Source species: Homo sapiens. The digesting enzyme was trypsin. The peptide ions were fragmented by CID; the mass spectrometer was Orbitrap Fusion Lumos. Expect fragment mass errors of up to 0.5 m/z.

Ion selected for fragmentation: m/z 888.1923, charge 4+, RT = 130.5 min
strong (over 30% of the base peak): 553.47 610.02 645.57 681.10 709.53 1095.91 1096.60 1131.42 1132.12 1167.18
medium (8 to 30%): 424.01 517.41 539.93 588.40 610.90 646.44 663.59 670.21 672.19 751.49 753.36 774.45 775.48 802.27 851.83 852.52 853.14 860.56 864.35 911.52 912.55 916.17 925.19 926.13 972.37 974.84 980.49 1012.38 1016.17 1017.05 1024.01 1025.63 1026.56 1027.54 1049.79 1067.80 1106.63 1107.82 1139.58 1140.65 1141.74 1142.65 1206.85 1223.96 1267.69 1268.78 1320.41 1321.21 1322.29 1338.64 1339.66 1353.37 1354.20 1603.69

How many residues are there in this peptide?
Peptide length = 30 residues.

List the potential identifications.
[TMT6plex]-DRETDTSALAAGSSQEVTYAQLDHWALTQR 99%

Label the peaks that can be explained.
b5++ at 424.01, y4 at 517.41, b8++ at 553.47, y5 at 588.40, b9++ at 610.02, b10++ at 645.57, b11++ at 681.10, b12++ at 709.53, y12++ at 751.49, y6 at 774.45, y6 M+1 at 775.48, b15++ at 860.56, y7 at 911.52, y15++ or b16-H2O++ at 916.17, b16++ at 925.19, b17++ at 974.84, y16++ at 980.49, b18-H2O++ at 1016.17, b27+++ at 1049.79, y19++ at 1095.91, b19++ at 1106.63, y20++ at 1131.42, y9 at 1139.58, y9 M+1 at 1140.65, y10 at 1267.69, y10 M+1 at 1268.78, b23++ at 1320.41, y11 at 1338.64, y29++ at 1603.69

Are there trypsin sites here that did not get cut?
Missed cleavage count: 1; located after R2.

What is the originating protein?
Leukocyte-associated immunoglobulin-like receptor 1 (LAIR1, Q6GTX8), residues 233 to 262.